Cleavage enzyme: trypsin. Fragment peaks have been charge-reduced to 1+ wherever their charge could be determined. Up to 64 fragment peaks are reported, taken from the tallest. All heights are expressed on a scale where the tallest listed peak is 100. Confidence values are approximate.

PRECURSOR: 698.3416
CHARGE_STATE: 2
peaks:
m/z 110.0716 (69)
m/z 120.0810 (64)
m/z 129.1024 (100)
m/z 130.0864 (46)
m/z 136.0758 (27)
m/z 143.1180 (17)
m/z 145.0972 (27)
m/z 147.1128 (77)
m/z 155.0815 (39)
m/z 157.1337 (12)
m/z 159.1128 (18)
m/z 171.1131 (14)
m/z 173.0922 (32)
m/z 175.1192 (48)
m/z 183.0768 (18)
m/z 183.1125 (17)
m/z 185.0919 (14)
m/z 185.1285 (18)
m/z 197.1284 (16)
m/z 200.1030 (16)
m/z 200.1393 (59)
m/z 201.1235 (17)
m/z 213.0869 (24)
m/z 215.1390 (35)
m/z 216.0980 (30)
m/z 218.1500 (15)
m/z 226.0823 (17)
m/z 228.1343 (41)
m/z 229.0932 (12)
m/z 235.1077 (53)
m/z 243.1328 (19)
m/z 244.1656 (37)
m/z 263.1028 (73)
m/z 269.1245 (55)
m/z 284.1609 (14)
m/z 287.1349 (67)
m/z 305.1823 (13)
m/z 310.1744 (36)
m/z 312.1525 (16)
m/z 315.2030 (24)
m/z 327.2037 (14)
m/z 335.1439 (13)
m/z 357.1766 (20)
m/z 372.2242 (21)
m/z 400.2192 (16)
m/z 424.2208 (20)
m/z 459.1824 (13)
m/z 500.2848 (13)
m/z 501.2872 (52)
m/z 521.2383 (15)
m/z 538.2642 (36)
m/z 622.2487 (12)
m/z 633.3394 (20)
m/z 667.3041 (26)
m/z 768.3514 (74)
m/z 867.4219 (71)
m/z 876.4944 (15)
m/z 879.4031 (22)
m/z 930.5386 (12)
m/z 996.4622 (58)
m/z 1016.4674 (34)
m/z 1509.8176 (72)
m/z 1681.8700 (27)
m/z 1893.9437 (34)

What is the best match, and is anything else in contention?
- ATNLEVTENNYK	0.99

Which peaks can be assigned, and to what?
147.1128 y(1)
310.1744 y(2)
424.2208 y(3)
538.2642 y(4)
667.3041 y(5)
768.3514 y(6)
867.4219 y(7)
996.4622 y(8)
173.0922 b(2)
287.1349 b(3)
400.2192 b(4)
129.1024 y(1)-H2O
130.0864 y(1)-NH3
521.2383 y(4)-NH3
155.0815 b(2)-H2O
269.1245 b(3)-H2O
145.0972 a(2)
372.2242 a(4)
357.1766 int NLE
459.1824 int TENN
136.0758 Imm-Y

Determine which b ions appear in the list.
b2, b3 and b4.

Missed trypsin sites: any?
Missed cleavages: none.

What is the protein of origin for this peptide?
Structural maintenance of chromosomes protein 6 (LOC118272443, A0A9R0EMA1, Spodoptera frugiperda), residues 179 to 190 (other genes whose proteins hold it: 1).

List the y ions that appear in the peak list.
y1, y2, y3, y4, y5, y6, y7 and y8.